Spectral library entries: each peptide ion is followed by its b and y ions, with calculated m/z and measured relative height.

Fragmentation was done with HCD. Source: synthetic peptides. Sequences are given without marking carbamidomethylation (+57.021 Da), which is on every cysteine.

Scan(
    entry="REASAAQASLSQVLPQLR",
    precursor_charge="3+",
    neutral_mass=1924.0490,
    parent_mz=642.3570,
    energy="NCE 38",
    Mz=[175.119,257.161,288.203,293.651,357.680,393.199,436.715,444.220,513.314,515.257,536.773,586.294,626.398,650.336,714.353,725.467,785.390,853.525,872.422,940.557,985.506,1053.641,1072.538,1140.674,1200.597],
    rel_int=[0.410,0.107,0.085,0.282,0.202,0.214,0.061,0.047,1.000,0.392,0.047,0.472,0.628,0.071,0.358,0.430,0.195,0.195,0.282,0.464,0.069,0.072,0.078,0.069,0.066],
    annotation=["y1","y4 2+","y2","b6 2+","b7 2+","b8 2+","b9 2+","b4","y4","b5","b11 2+","b6","y5","b13 2+","b7","y6","b8","y7","b9","y8","b10","y9","b11","y10","b12"]
)

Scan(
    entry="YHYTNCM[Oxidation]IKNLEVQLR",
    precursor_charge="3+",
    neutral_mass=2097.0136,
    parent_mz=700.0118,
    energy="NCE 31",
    Mz=[175.119,288.203,301.130,416.262,420.161,464.193,500.301,515.330,556.843,565.241,644.373,671.289,710.376,727.831,757.457,767.397,817.921,839.314,871.500,899.453,967.982,986.349,999.595,1099.434,1112.679],
    rel_int=[0.083,0.022,1.000,0.057,0.013,0.177,0.066,0.098,0.011,0.008,0.166,0.010,0.060,0.024,0.135,0.097,0.250,0.022,0.380,0.782,0.026,0.035,0.164,0.043,0.043],
    annotation=["y1","y2","b2","y3","b6 2+","b3","y8 2+","y4","y9 2+","b4","y5","b10 2+","y11 2+","b11 2+","y6","y12 2+","y13 2+","b6","y7","y14 2+","y15 2+","b7","y8","b8","y9"]
)

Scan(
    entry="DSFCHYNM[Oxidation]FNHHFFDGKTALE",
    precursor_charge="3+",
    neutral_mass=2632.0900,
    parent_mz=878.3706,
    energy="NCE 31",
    Mz=[148.060,203.066,261.145,582.788,647.224,735.272,803.801,810.288,877.335,880.441,1008.383,1027.510,1036.894,1100.941,1164.568,1332.477],
    rel_int=[0.671,0.203,1.000,0.269,0.747,0.345,0.437,0.595,0.302,0.484,0.638,0.511,0.401,0.311,0.248,0.260],
    annotation=["y1","b2","y2","y10 2+","b5","b11 2+","b12 2+","b6","b13 2+","y8","b15 2+","y9","b16 2+","b17 2+","y10","b10"]
)

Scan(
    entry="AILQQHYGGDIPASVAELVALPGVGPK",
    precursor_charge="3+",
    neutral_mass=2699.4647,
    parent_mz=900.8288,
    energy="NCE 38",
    Mz=[147.113,185.128,244.166,298.213,301.187,400.255,457.277,542.265,554.330,598.807,647.333,667.414,682.852,691.389,726.367,738.451,811.420,837.519,854.452,911.473,950.603,968.495,1079.646,1083.522,1150.683,1196.606,1364.696,1451.728],
    rel_int=[0.033,0.074,0.112,0.021,0.313,0.082,0.063,0.057,1.000,0.024,0.038,0.230,0.023,0.086,0.020,0.268,0.015,0.201,0.093,0.028,0.063,0.027,0.055,0.312,0.058,0.422,0.030,0.021],
    annotation=["y1","b2","y2","b3","y3","y4","y5","b10 2+","y6","b11 2+","b12 2+","y7","b13 2+","b6","b14 2+","y8","b16 2+","y9","b7","b8","y10","b9","y11","b10","y12","b11","b13","b14"]
)

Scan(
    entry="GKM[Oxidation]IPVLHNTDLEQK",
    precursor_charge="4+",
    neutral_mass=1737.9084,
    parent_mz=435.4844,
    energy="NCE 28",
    Mz=[147.113,167.083,186.124,259.153,272.152,275.171,321.686,333.159,336.188,404.214,408.213,424.211,431.898,446.243,492.741,503.779,517.298,543.296,549.283,554.303,561.303,598.817,611.816,632.325,642.364,647.344,668.358,733.373,755.448,847.416,984.474,1097.559],
    rel_int=[0.324,0.082,0.718,0.154,0.473,0.264,0.065,0.297,0.019,0.264,0.022,0.025,0.201,0.555,0.567,0.149,0.443,0.237,0.882,0.115,0.137,0.456,0.528,0.117,0.030,1.000,0.050,0.106,0.029,0.358,0.159,0.048],
    annotation=["y1","b3 2+","b2","y4 2+","b5 2+","y2","b6 2+","b3","b9 3+","y3","b11 3+","y7 2+","y11 3+","b4","y8 2+","b9 2+","y4","b5","y9 2+","b10 2+","y14 3+","y10 2+","b11 2+","y5","b6","y11 2+","b12 2+","y6","b7","y7","y8","y9"]
)

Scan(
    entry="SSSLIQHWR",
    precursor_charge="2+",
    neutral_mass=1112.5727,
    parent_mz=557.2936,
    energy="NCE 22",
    Mz=[175.071,175.119,262.103,361.198,370.204,375.187,426.746,470.262,488.271,498.257,513.778,626.316,739.400,753.389,852.484],
    rel_int=[0.050,0.168,0.098,0.410,0.149,0.365,0.310,0.970,0.282,0.463,0.278,1.000,0.733,0.252,0.188],
    annotation=["b2","y1","b3","y2","y5 2+","b4","y6 2+","y7 2+","b5","y3","y8 2+","y4","y5","b7","y6"]
)

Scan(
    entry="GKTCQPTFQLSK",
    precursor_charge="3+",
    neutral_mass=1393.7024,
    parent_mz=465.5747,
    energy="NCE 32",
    Mz=[147.113,186.124,234.145,287.171,288.134,311.682,347.229,410.732,447.202,460.718,475.287,575.261,622.356,624.806,723.404,773.361,820.456],
    rel_int=[0.968,0.758,0.654,0.165,0.062,0.050,0.647,0.403,0.358,0.047,0.375,0.348,1.000,0.050,0.456,0.045,0.552],
    annotation=["y1","b2","y2","b3","b5 2+","y5 2+","y3","y7 2+","b4","b8 2+","y4","b5","y5","b11 2+","y6","b7","y7"]
)

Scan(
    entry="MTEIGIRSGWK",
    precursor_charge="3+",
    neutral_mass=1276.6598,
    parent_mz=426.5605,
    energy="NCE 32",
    Mz=[147.113,233.095,317.177,333.192,362.138,373.719,390.214,402.230,458.772,477.246,523.293,532.244,573.817,633.347,746.431,803.452,916.536,1045.579],
    rel_int=[0.381,0.139,0.012,0.065,0.016,0.038,0.035,0.357,0.739,0.092,0.359,0.014,0.532,0.151,0.103,1.000,0.497,0.032],
    annotation=["y1","b2","y5 2+","y2","b3","y6 2+","y3","y7 2+","y8 2+","y4","y9 2+","b5","y10 2+","y5","y6","y7","y8","y9"]
)

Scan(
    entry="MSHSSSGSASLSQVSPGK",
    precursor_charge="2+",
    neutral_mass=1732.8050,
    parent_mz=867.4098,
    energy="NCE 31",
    Mz=[147.113,204.134,301.187,356.139,388.219,443.171,460.182,487.287,530.203,560.240,615.346,617.235,702.378,758.374,761.288,801.890,815.462,832.325,902.494,919.357,973.531,1060.563,1117.585,1119.474,1204.617,1247.532,1291.649,1346.600,1378.681,1433.633],
    rel_int=[0.129,0.176,1.000,0.245,0.546,0.127,0.040,0.095,0.069,0.041,0.035,0.055,0.166,0.365,0.055,0.110,0.054,0.088,0.063,0.108,0.072,0.052,0.138,0.062,0.165,0.078,0.291,0.142,0.292,0.137],
    annotation=["y1","y2","y3","b3","y4","b4","b10 2+","y5","b5","b12 2+","y6","b6","y7","y16 2+","b8","y17 2+","y8","b9","y9","b10","y10","y11","y12","b12","y13","b13","y14","b14","y15","b15"]
)